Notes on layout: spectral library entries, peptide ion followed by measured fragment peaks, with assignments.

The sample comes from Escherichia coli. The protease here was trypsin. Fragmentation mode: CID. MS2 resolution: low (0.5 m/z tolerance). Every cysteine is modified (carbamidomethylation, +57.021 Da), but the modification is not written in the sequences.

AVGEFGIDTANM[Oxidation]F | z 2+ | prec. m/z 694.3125
313.12 : 63 "y2"
357.11 : 143 "b4"
422.05 : 54
427.18 : 242 "y3"
444.37 : 66
498.19 : 142 "y4"
504.03 : 86
524.10 : 104
541.04 : 96
542.00 : 165
549.19 : 78
581.00 : 67
599.10 : 267 "y5"
600.23 : 93 "y5 isotope"
601.29 : 177
602.30 : 197
603.26 : 105
611.92 : 893
612.84 : 75
637.24 : 59
638.04 : 84
654.01 : 73
656.36 : 128 "b7-H2O"
662.51 : 207
671.98 : 85
673.03 : 117
674.29 : 943 "b7"
675.30 : 225 "b7 isotope"
676.24 : 269
677.04 : 207
679.43 : 92
682.45 : 102
685.52 : 741 "parent-H2O^2"
686.57 : 48
688.06 : 54
697.29 : 53 "y6-NH3"
714.23 : 1000 "y6"
715.23 : 256 "y6 isotope"
767.29 : 62
768.36 : 121
786.44 : 70
789.40 : 281 "b8"
790.33 : 54 "b8 isotope"
801.46 : 60
802.40 : 87
810.36 : 53 "y7-NH3"
819.62 : 52
827.48 : 54
872.49 : 82
873.52 : 49
874.46 : 60
884.33 : 124 "y8"
890.39 : 142 "b9"
891.34 : 84 "b9 isotope"
898.11 : 59
930.21 : 53
961.47 : 304 "b10"
962.55 : 118 "b10 isotope"
1031.49 : 304 "y9"
1032.49 : 131 "y9 isotope"
1075.46 : 145 "b11"
1076.50 : 64 "b11 isotope"
1222.56 : 167 "b12"
1223.53 : 89 "b12 isotope"
Posterior probability: 0.99